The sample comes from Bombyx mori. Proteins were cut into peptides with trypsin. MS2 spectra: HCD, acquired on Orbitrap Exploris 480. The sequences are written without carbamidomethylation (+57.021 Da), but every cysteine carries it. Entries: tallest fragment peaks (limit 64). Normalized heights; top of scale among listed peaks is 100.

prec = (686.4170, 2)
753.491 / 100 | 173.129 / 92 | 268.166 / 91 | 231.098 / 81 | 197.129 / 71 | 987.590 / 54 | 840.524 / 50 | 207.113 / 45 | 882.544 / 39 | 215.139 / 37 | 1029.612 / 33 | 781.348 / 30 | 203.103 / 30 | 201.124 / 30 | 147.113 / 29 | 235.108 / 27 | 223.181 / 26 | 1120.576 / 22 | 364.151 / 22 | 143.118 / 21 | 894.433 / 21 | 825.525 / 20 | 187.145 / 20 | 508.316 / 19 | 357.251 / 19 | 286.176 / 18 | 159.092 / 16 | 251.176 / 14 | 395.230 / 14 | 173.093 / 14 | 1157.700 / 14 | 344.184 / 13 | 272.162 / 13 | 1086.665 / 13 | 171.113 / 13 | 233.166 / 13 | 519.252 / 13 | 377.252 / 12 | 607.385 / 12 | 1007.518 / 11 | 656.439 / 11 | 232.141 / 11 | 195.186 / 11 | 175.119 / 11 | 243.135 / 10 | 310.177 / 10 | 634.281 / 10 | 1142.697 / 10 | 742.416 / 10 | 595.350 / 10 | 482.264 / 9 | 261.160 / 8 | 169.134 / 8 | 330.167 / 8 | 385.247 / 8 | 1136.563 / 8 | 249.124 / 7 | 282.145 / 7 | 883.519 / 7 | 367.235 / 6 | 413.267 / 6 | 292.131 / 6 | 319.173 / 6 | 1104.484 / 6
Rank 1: LTAVFSPPSIIVK
Assignment confidence: 99%
PTMs: none
Calculated monoisotopic mass: 1370.8173 Da
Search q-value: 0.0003
Observed mass: 1370.819 Da
Stretches of unproven order: L1-T2, P8-V12
Peak assignments:
mz,ion
147.113,y1
187.145,a2
197.129,b2-H2O
215.139,b2
268.166,b3-H2O
272.162,internal-TAV
282.145,internal-SPP
286.176,b3
357.251,a4
367.235,b4-H2O
377.252,y7++
385.247,b4
395.230,internal-PPSI
508.316,internal-PPSII
607.385,internal-PPSIIV
656.439,y6
753.491,y7
840.524,y8
987.590,y9
1086.665,y10
1157.700,y11